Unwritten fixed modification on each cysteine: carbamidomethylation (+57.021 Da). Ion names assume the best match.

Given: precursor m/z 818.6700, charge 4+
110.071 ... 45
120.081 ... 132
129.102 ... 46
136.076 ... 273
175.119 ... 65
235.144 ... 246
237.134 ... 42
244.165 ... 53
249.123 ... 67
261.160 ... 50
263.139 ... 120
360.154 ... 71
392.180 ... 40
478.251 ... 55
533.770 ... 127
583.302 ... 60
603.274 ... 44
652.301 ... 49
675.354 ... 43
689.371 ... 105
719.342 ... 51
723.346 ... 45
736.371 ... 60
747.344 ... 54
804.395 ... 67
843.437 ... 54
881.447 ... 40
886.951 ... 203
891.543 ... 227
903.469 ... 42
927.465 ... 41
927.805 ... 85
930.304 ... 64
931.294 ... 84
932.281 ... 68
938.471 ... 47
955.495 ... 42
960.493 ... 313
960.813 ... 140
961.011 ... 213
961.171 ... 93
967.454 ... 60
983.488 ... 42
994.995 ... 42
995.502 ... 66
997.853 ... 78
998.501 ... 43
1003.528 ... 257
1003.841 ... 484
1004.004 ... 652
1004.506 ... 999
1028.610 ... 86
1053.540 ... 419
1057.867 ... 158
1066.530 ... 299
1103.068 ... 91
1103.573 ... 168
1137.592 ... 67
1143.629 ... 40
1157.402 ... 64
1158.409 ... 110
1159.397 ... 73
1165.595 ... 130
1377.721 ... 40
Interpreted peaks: {"y12++": 736.37, "y14++": 843.44, "y15++": 886.95, "y16++": 960.49, "y17++": 1004.00, "y18++": 1053.54, "y19++": 1103.07, "y24+++": 927.47, "y26+++": 1003.53, "y27+++": 1057.87, "b2": 263.14, "b3": 392.18, "b7": 881.45, "b8": 938.47, "b9": 1066.53, "b9++": 533.77, "b10": 1165.60, "b10++": 583.30, "y17-H2O++": 995.00, "y17-NH3++": 995.50, "a2": 235.14, "immonium H": 110.07, "immonium F": 120.08, "immonium Y": 136.08, "y24+++ M+1": 927.81, "y17++ M+1": 1004.51, "y19++ M+1": 1103.57}
Match: VYEVRSFGQVVSFSTLIMWRRGHGPQSF as its M+1 isotope
Reliability: good
Mods: none
Chemical formula: C150H224N42O39S
Backbone bonds with an ion: 13 of 27
Protein match: Testis-specific Y-encoded-like protein 6 (TSPYL6, Q8N831)
Species: Homo sapiens
Neutral mass: 3270.651 Da (M+1 peak)

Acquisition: The origin of the sample is Homo sapiens. Tandem mass spectra were obtained by HCD.